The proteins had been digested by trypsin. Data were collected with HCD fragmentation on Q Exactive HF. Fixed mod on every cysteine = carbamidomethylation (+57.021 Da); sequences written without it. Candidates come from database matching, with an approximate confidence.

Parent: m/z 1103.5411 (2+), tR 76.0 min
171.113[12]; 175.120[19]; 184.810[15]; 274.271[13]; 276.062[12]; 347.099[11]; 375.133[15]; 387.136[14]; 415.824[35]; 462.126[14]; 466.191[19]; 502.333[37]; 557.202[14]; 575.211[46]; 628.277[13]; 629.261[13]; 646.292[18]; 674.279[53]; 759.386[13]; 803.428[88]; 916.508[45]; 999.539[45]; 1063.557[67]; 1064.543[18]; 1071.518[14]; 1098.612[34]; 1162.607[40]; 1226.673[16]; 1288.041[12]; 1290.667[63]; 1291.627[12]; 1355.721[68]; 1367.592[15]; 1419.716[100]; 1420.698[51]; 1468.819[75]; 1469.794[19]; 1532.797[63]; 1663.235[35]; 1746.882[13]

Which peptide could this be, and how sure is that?
LGECDVIEQVM(+15.99)IGEDTLLR
Match confidence: very high, 99%
Close rivals: none

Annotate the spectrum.
171.113 → b2+
175.120 → y1+
276.062 → internal CD
347.099 → internal GEC
375.133 → internal CDV
462.126 → internal GECD
502.333 → y4+
557.202 → b5-H2O+
575.211 → b5+
674.279 → b6+
803.428 → y7+
916.508 → y8+
999.539 → y9-CH4SO+
1063.557 → y9+
1098.612 → y10-CH4SO+
1162.607 → y10+
1226.673 → y11-CH4SO+
1290.667 → y11+
1355.721 → y12-CH4SO+
1419.716 → y12+
1532.797 → y13+
1746.882 → y15+

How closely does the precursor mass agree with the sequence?
Compared with the calculated m/z (1103.5401), the error amounts to +0.9 ppm.

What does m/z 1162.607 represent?
Ion: y10+. m/z: 1162.607. Corresponds to the last 10 residues (VMIGEDTLLR), charge 1+.

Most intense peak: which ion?
m/z 1419.716 is identified as y12+, representing the last 12 residues (EQVMIGEDTLLR), charge 1+.

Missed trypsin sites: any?
Missed cleavages: none.